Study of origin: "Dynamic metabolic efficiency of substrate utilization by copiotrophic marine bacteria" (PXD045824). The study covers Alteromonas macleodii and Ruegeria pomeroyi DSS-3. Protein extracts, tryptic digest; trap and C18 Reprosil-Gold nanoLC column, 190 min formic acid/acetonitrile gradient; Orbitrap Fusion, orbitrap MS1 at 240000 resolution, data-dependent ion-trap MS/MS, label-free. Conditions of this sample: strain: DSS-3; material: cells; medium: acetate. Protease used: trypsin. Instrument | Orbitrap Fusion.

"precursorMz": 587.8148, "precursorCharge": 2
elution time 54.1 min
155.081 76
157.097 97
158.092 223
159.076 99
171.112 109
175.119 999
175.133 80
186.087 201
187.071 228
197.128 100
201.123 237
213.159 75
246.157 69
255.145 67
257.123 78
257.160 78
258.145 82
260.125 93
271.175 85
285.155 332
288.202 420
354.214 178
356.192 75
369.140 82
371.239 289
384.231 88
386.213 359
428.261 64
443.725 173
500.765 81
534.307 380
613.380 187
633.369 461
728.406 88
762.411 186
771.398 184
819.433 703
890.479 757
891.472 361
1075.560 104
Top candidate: VGQAGEVYPVR (near certain)
Modified residues: none
Chemical formula: C52H83N15O16
Precursor mass error: +0.7 ppm
Share of listed intensity explained: 65%
Cleavages seen: 9 of 10
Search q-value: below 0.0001
Organism: Ruegeria pomeroyi
Measured neutral mass: 1173.615 Da
Order not fixed by the main ion series: P9-V10
Peaks accounted for: y1 (175.119); y8 (890.479); y7 (819.433); y5 (633.369); y4 (534.307); b3 (285.155); y3 (371.239); internal GE (187.071); y1-NH3 (158.092); internal GQ (186.087); y6 (762.411); y3-NH3 (354.214); y10 (1075.560); internal PV (197.128); internal GE-CO (159.076); b2 (157.097); y9-H2O(2+) (500.765); a3 (257.160); internal GQA (257.123); b4 (356.192)